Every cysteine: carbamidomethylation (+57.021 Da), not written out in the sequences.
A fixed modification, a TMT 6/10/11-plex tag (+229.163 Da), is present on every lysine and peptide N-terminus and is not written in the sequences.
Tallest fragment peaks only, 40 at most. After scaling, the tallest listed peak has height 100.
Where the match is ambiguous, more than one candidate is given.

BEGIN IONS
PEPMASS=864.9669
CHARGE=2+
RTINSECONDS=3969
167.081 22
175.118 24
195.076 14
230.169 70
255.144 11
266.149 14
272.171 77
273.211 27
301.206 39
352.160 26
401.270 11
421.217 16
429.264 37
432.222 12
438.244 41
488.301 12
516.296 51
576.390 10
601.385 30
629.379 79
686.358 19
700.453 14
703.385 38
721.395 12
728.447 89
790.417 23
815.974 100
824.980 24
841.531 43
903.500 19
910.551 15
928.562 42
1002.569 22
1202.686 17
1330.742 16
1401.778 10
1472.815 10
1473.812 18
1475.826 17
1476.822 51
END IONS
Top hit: AQSLVISPPAPS(ph)PR - 98%
PTMs: phosphorylation on S12 | Formula: C71[13C]4H127N19[15N]O24P | Calculated monoisotopic mass: 1727.9174 Da | Bonds covered: 9 of 13 | Protein: Proliferation marker protein Ki-67 (MKI67, P46013) | Residues: 573-586 | Taxon: Homo sapiens
Interpreted peaks: parent-98^2+ at 815.974; b_5 at 728.447; b_4 at 629.379; y_2 at 272.171; intact tag at 230.169; b_3 at 516.296; b_6 at 841.531; b_7 at 928.562; y_4-98 at 438.244; b_1 at 301.206; y_7-98 at 703.385; b_2 at 429.264; a_4 at 601.385; a_1 at 273.211; y_1 at 175.118; y_8-98 at 790.417; y_10-98 at 1002.569; y_9-98 at 903.500; y_12-98 at 1202.686; y_13-98 at 1330.742; b_7-18 at 910.551; a_5 at 700.453; PPA internal at 266.149; a_3 at 488.301; y_2-17 at 255.144; a_2 at 401.270

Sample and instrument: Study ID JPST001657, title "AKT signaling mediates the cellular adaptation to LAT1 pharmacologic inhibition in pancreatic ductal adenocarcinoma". Taxon: Homo sapiens. The study asks how pancreatic cancer cells adapt to pharmacologic inhibition of the amino acid transporter LAT1. MIA PaCa-2 cells were treated with the LAT1 inhibitor JPH203, and a second experiment combined it with the AKT inhibitor MK-2206. Each experiment is one TMT-multiplexed set: the phosphoproteomics set was enriched by IMAC and run as several fractions, and the combination set was run as two runs. The proteins were cleaved with trypsin. Instrument used: Q Exactive.